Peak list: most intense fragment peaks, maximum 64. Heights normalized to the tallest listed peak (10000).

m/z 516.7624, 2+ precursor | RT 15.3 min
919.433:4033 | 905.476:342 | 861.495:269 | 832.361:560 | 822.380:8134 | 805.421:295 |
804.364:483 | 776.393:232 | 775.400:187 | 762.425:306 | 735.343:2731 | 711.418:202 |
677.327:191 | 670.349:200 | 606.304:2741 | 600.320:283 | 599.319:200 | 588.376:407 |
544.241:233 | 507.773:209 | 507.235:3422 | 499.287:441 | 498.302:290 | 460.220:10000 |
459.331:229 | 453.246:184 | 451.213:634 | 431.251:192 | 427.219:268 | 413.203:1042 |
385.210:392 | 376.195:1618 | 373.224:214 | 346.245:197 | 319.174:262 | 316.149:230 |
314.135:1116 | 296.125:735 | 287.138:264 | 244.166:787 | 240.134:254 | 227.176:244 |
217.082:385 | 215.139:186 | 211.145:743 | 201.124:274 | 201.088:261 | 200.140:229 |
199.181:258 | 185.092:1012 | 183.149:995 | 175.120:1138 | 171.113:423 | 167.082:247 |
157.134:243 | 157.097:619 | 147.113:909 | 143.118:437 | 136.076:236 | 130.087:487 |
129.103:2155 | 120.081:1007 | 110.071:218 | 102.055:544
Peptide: IPSEVMGGSR
Assignment confidence: secure, 99%
Alternative assignments: none
PTMs: none | Precursor error: +3.2 ppm | Matched intensity: 74% | Bonds covered: 8 of 9 | Precursor neutral mass: 1031.510 Da | Order taken from the database: G8-S9
Interpreted peaks: 460.220 y9^2, 822.380 y8, 919.433 y9, 507.235 y5, 606.304 y6, 735.343 y7, 376.195 y4, 175.120 y1, 314.135 internal PSE, 413.203 internal PSEV, 185.092 internal PS, 183.149 a2, 211.145 b2, 296.125 internal PSE-H2O, 451.213 y9-H2O^2, 157.097 internal PS-CO, 102.055 imm. E, 804.364 y8-H2O, 217.082 internal SE, 427.219 b4, 319.174 y3, 167.082 internal PS-H2O, 544.241 internal PSEVM, 316.149 internal SEV

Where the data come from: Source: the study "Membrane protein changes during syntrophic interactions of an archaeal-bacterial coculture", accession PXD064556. The study covers Nitratidesulfovibrio vulgaris str. Hildenborough and Methanococcus maripaludis S2. Sample conditions: treatment: monoculture; material: whole cells; medium: CCMA medium, anaerobic, 37 °C; time: stationary phase. Digested with trypsin. Fragmentation by HCD; spectra measured on Orbitrap Exploris 480.